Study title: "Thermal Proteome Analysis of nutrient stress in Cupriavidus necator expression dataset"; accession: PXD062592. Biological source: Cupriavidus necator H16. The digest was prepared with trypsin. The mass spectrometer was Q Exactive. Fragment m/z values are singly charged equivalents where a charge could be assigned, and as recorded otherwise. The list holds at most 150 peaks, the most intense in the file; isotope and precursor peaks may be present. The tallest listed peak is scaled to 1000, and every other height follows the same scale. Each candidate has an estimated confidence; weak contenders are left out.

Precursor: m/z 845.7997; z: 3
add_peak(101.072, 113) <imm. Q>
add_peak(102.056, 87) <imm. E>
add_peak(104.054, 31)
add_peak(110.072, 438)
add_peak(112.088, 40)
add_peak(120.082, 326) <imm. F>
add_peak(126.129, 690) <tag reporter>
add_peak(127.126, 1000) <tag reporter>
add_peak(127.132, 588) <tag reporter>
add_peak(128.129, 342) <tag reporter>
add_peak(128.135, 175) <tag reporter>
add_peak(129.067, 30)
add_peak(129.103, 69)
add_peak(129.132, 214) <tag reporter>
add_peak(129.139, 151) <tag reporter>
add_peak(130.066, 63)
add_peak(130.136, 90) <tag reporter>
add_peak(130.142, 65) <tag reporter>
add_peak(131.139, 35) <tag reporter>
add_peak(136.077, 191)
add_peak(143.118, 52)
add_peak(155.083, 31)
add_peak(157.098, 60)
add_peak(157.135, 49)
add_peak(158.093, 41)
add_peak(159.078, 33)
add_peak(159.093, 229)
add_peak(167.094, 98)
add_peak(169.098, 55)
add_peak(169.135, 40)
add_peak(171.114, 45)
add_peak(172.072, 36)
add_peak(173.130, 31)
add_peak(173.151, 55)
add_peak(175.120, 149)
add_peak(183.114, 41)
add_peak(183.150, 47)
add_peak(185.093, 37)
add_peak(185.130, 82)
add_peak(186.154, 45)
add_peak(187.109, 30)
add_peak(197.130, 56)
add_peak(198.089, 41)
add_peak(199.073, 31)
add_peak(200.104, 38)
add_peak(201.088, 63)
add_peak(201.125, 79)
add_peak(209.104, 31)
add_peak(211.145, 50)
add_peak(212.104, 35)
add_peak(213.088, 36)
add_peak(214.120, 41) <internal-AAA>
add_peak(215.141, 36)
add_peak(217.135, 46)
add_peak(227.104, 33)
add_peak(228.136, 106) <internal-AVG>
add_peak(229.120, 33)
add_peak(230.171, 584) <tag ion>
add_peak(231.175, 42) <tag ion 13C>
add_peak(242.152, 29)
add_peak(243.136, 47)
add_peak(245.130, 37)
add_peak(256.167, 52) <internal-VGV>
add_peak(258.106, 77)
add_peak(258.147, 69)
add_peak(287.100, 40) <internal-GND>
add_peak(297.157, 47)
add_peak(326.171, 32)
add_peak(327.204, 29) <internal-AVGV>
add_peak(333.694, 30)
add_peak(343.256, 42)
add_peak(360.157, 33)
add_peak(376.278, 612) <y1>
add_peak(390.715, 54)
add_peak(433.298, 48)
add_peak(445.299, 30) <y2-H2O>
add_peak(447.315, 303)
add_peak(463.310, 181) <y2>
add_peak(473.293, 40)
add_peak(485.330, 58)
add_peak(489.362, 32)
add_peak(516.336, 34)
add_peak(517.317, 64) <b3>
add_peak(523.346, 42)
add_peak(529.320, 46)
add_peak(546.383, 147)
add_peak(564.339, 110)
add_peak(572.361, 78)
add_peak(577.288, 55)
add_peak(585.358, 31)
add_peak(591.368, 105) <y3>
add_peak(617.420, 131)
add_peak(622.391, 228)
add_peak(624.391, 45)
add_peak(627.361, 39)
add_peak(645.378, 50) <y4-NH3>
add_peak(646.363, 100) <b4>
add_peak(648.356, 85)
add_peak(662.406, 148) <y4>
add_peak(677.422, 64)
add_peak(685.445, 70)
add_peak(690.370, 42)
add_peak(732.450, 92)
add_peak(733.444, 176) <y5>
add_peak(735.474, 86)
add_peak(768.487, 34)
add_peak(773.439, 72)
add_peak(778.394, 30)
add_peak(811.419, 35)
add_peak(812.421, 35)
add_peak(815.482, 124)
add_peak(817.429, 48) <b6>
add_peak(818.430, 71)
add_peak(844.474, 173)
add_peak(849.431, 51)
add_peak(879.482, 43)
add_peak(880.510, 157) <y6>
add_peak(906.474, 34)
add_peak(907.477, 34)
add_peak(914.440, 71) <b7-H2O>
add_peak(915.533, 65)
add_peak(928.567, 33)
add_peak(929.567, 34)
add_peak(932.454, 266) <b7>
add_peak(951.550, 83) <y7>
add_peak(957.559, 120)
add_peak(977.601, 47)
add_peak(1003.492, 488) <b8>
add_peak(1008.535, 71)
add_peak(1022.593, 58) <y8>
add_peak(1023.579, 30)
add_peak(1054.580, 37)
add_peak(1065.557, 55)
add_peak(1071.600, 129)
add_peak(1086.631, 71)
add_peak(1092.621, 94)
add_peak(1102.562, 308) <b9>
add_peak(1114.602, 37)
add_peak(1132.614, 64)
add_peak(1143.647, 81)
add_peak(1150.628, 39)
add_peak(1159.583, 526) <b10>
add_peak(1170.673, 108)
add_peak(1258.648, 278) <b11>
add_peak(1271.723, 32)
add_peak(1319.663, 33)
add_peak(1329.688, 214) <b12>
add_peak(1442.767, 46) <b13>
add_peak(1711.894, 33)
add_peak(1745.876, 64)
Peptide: (+229.16)-SSLEGNDAVGVALAAAFAAQSK(+229.16)
How sure: firm, 99%
Mods: a TMT 6/10/11-plex tag on the N-terminus and a TMT 6/10/11-plex tag on K22
Theoretical neutral mass: 2534.3746 Da
Error: +1.0 ppm
Share of listed intensity explained: 55%
Bond coverage: 18 of 21
From protein: Alkyl hydroperoxide reductase AhpD (ahpD, Q0KBM7)
Neutral mass: 2534.377 Da
Order not shown by the fragments: S1-L3, G5-N6